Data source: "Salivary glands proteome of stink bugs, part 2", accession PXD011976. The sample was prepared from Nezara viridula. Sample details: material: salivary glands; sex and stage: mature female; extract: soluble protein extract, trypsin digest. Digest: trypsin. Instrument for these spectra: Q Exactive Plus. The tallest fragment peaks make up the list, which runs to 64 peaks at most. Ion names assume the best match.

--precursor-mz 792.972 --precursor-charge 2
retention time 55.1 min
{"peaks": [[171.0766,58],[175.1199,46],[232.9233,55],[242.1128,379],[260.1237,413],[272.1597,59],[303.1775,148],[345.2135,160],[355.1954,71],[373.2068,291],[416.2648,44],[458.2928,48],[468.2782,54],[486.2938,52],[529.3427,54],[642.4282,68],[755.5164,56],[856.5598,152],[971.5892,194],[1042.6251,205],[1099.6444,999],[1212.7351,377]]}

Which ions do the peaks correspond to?
  171.0766 b2-H2O
  175.1199 y1
  242.1128 b3-H2O
  260.1237 b3
  272.1597 int. SAL
  303.1775 y3
  345.2135 a4
  355.1954 b4-H2O
  373.2068 b4
  416.2648 y4
  468.2782 b5-H2O
  486.2938 b5
  529.3427 y5
  642.4282 y6
  755.5164 y7
  856.5598 y8
  971.5892 y9
  1042.6251 y10
  1099.6444 y11
  1212.7351 y12

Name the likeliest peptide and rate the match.
- TSALLGADTILLLGAR [0.99]